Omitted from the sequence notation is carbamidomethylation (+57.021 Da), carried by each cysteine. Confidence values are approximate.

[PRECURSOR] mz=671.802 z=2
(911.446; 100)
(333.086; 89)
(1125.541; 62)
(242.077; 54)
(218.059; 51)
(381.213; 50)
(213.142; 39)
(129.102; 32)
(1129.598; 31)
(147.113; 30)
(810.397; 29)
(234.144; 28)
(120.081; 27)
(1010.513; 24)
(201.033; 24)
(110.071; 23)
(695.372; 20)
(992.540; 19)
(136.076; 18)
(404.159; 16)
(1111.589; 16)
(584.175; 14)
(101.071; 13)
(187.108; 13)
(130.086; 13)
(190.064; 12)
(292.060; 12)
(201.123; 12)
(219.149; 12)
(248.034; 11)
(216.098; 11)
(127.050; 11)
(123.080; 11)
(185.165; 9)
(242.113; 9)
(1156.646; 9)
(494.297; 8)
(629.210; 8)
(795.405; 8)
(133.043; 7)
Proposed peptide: GCDVTDNSIFSK - firm
Modified residues: only the fixed ones
Bonds covered: 9 of 11
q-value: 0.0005
From protein: Cysteine--tRNA ligase, cytoplasmic (CARS1, P49589)
Protein positions: 203-214
Organism: Homo sapiens
Precursor neutral mass: 1341.589 Da
Residues the ladder does not order: G1-C2, N7-S8
What each peak is: 147.113 y1 +K, 234.144 y2 +S, 381.213 y3 +F, 494.297 y4 +I, 695.372 y6 +NS, 810.397 y7 +D, 911.446 y8 +T, 1010.513 y9 +V, 1125.541 y10 +D, 218.059 b2 +GC, 333.086 b3 +D, 129.102 y1-H2O, 130.086 y1-NH3, 190.064 a2, 201.123 int VT, 120.081 immonium F, 133.043 immonium C(cam)

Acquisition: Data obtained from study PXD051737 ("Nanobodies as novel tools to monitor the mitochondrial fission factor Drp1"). Species of origin: Homo sapiens. Sample conditions: strain: U2OS; material: cell lysate pull-down (bound fraction); extract: nanotrap immunoprecipitation. Digestion of the proteins employed trypsin. The experiment used Q Exactive HF as its mass spectrometer. The peak lists were processed by MaxQuant, which moves fragments of known charge to their 1+ m/z.